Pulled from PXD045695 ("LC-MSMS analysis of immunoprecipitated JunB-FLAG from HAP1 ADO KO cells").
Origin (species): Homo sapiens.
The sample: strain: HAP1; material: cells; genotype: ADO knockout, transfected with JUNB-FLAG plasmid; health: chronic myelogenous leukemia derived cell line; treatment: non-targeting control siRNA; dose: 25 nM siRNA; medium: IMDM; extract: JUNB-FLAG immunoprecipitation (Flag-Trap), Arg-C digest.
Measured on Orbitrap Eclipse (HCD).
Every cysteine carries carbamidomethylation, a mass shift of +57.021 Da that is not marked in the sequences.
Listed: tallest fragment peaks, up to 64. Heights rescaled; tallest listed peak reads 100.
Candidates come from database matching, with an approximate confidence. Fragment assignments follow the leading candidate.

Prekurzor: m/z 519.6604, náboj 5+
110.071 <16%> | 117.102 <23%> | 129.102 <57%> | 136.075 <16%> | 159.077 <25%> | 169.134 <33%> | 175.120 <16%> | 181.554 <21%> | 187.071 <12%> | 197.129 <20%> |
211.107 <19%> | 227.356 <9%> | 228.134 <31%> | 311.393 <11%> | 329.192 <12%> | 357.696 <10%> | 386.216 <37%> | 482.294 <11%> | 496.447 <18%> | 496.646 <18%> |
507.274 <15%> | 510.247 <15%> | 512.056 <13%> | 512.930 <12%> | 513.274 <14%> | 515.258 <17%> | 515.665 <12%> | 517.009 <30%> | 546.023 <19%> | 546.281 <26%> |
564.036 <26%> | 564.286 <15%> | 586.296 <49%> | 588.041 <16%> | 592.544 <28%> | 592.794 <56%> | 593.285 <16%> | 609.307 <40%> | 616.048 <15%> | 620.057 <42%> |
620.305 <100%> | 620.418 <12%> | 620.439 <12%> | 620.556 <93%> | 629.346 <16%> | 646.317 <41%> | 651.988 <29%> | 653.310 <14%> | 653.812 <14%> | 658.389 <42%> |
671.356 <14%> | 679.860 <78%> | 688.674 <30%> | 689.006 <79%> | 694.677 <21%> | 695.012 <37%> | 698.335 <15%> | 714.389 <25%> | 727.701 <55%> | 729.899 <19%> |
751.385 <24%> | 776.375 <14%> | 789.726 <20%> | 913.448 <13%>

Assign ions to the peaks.
110.071 = immonium H; 175.120 = y(1); 211.107 = b(2)-NH3; 228.134 = b(2); 329.192 = y(3); 357.696 = y(7)++; 386.216 = y(4); 507.274 = y(9)++; 513.274 = b(5); 515.258 = y(5); 586.296 = y(6); 609.307 = y(15)+++; 651.988 = y(16)+++; 694.677 = y(17)+++; 695.012 = y(17)+++ M+1; 714.389 = y(7); 727.701 = y(18)+++; 751.385 = y(19)+++; 789.726 = y(20)+++; 913.448 = y(15)++

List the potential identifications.
  VQDAVQQHQQKMCWLKAEGPGR: 0.99